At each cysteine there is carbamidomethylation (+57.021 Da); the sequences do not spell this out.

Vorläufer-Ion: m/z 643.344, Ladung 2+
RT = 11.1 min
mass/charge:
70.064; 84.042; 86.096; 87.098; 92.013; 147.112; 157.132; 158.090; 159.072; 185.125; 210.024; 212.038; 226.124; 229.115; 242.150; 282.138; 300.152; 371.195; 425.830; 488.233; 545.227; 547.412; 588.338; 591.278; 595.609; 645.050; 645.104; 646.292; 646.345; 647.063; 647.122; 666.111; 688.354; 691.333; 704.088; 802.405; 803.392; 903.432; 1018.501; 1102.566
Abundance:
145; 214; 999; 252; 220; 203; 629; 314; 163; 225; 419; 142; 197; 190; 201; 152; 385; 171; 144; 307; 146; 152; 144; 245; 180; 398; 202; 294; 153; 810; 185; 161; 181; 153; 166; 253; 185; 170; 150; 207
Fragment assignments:
147.112  y1 +K
688.354  y6
802.405  y7 +N
185.125  b2 +AI
300.152  b3 +D
371.195  b4 +A
282.138  b3-H2O
157.132  a2
84.042  immonium E-H2O
86.096  immonium L/I
Peptide: AIDALNNGELQK, 99%
Mods: none
Matched intensity: 33%
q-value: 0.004
Source protein: Suppression of tumorigenicity 13 (Colon carcinoma) (Hsp70 interacting protein) (ST13, A0A0B8RVG5)
Position in protein: 121-132
Species: Sus scrofa
Neutral mass: 1284.673 Da
Order not shown by the fragments: A1-I2, N7-Q11

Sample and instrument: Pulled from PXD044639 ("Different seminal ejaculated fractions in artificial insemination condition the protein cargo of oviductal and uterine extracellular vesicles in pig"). The biological source of the sample is Sus scrofa domesticus. The sample: strain: Large White x Landrace crossbred sows; time: day 6 after onset of estrus or insemination; method: Agilent 6550 Q-TOF, reversed-phase C18, positive ESI, auto MS/MS. The peptides result from digestion with trypsin. Fragmentation by CID.